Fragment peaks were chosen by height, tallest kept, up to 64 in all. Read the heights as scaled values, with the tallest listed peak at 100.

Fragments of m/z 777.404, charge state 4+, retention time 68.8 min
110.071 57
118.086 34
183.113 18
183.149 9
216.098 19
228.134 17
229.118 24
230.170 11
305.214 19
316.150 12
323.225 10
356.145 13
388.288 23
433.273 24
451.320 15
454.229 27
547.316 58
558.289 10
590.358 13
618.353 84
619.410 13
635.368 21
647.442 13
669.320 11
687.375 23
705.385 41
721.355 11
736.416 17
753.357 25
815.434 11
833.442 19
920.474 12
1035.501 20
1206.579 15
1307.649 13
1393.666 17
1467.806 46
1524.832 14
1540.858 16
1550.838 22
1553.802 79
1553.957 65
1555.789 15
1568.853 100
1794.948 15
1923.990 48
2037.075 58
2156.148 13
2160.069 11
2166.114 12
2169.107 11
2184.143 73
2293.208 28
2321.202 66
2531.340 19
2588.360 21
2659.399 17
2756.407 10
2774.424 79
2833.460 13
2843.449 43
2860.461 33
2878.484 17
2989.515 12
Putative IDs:
1. (+304.21)-QGGASQSDK(+304.21)TPEELFHPLGADSQV (confident)
Chemical formula: C122[13C]14H214N32[15N]4O46
Calculated monoisotopic mass: 3105.5864 Da
Precursor neutral mass: 3105.587 Da
Stretches of unproven order: P17-L18, S22-Q23
Assigned peaks: 110.071 is immonium H, 118.086 is y1, 216.098 is SQ internal, 228.134 is y2-H2O, 229.118 is y2-NH3, 305.214 is whole tag, 316.150 is y3-NH3, 356.145 is PEE internal, 433.273 is b1, 454.229 is PLGAD internal, 547.316 is b3, 590.358 is a4, 618.353 is b4, 635.368 is SDK(+304.21) internal, 687.375 is b5-H2O, 705.385 is b5, 721.355 is y13++, 736.416 is SDK(+304.21)T internal, 753.357 is PEELFH internal, 815.434 is b6-H2O, 833.442 is b6, 920.474 is b7, 1035.501 is b8, 1467.806 is b9, 1540.858 is a10, 1550.838 is b10-H2O, 1553.802 is parent++, 1568.853 is b10, 1794.948 is b12, 1923.990 is b13, 2037.075 is b14, 2156.148 is a15, 2166.114 is b15-H2O, 2169.107 is y17-H2O, 2184.143 is b15, 2293.208 is a16, 2321.202 is b16, 2531.340 is b18, 2588.360 is b19, 2659.399 is b20, 2756.407 is b21-H2O, 2774.424 is b21, 2843.449 is b22-H2O, 2989.515 is b23

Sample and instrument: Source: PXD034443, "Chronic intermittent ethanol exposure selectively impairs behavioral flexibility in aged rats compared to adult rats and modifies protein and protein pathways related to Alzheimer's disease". Sample origin: Rattus norvegicus. Experimental condition: material: hippocampus; time: aged (70 weeks old at start); tmt mix: ethanol gavage and water gavage rats; fraction: 19. enzyme=trypsin. Data were collected on Q Exactive HF.